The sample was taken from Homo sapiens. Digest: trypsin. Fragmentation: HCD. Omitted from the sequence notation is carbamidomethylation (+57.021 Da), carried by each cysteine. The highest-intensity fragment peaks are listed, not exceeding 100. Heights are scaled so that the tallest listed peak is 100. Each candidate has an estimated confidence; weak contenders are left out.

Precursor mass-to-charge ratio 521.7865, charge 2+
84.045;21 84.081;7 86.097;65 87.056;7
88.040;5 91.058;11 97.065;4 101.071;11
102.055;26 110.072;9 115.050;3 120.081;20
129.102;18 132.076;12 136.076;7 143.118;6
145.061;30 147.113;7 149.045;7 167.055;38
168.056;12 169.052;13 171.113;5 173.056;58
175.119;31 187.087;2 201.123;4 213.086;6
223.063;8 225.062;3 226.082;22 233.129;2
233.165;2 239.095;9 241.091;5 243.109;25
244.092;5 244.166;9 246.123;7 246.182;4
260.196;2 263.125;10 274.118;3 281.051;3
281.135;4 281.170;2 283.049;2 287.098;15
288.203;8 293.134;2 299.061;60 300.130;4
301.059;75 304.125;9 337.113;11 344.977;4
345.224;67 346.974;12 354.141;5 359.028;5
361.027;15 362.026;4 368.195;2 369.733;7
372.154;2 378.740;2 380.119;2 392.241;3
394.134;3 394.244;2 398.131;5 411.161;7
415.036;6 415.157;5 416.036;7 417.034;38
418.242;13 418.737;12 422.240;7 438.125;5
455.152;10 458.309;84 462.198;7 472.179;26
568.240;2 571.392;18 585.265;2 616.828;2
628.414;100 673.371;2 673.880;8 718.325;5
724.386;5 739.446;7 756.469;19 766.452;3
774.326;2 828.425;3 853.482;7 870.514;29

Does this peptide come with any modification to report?
Yes; carbamylation on the N-terminus.

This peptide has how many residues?
It contains 9 residues.

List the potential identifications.
(carb)-ENQGILGLR (confidence 0.99)

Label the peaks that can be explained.
m/z 175.119: y1
m/z 288.203: y2
m/z 345.224: y3
m/z 458.309: y4
m/z 571.392: y5
m/z 628.414: y6
m/z 756.469: y7
m/z 378.740: y7++
m/z 870.514: y8
m/z 173.056: b1
m/z 287.098: b2
m/z 415.157: b3
m/z 472.179: b4
m/z 585.265: b5
m/z 739.446: y7-NH3
m/z 853.482: y8-NH3
m/z 398.131: b3-NH3
m/z 455.152: b4-NH3
m/z 568.240: b5-NH3
m/z 145.061: a1
m/z 143.118: GI-CO internal
m/z 171.113: GI internal
m/z 243.109: NQ internal
m/z 300.130: NQG internal
m/z 84.045: immonium E-H2O
m/z 86.097: immonium L/I
m/z 87.056: immonium N
m/z 101.071: immonium Q
m/z 102.055: immonium E

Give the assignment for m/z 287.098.
What appears at m/z 287.098 is b2, namely the first 2 residues (EN), charge 1+.

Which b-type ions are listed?
b1, b2, b3, b4 and b5.